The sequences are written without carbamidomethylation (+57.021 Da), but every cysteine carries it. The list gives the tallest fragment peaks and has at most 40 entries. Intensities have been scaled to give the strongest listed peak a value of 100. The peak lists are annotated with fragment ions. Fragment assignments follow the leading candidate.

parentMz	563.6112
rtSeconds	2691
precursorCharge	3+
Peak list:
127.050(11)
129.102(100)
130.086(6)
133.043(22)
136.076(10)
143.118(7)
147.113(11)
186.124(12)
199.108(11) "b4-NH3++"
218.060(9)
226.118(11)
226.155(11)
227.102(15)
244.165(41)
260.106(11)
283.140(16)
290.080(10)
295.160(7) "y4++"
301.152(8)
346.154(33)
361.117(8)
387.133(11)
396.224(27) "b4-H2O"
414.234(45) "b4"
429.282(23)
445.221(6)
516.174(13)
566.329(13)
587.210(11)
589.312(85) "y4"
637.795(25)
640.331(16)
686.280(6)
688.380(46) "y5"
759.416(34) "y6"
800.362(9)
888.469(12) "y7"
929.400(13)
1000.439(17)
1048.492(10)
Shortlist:
1. KAVDEEEEAVEERR (90%)
PTMs: none
Formula: C68H113N21O29
Calculated mass: 1687.8013 Da
Intensity explained: 34%
Bonds covered: 5 of 13
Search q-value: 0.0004

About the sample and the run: The sample was taken from Homo sapiens. Conditions of this sample: material: wound fluid; clinical group: fingertip amputation wound; treatment: silicone finger cap. Protease used: trypsin. For these measurements the instrument was Q Exactive HF.